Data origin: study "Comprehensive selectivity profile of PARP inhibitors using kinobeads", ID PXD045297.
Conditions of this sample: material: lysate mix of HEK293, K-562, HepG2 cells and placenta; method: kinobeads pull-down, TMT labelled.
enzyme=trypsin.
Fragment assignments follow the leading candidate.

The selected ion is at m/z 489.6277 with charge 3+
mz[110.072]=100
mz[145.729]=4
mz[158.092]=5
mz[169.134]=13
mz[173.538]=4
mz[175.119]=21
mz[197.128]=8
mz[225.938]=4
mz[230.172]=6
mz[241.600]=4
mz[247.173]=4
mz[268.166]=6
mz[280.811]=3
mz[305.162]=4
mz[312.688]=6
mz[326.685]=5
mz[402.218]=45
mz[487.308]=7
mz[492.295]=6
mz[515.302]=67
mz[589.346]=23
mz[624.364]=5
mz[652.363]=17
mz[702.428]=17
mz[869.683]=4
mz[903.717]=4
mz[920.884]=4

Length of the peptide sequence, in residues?
11 amino acid residues.

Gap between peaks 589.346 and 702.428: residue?
gap=113.082; residue=leucine or isoleucine (L/I); residue mass=113.084

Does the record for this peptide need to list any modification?
Affirmative: a TMT 6/10/11-plex tag on the N-terminus.

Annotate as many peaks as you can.
175.119 → y1
492.295 → y4
589.346 → y5
702.428 → y6
402.218 → b2
515.302 → b3
652.363 → b4
326.685 → b4++
158.092 → y1-NH3
305.162 → y2-NH3
487.308 → a3
624.364 → a4
169.134 → int PV-CO
197.128 → int PV
268.166 → int PVA
110.072 → imm. H
230.172 → cleaved tag

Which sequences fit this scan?
(+229.16)-GDLHILPVAFR (confidence 0.99)

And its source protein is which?
Epidermal growth factor receptor (EGFR, P00533), residues 367 to 377.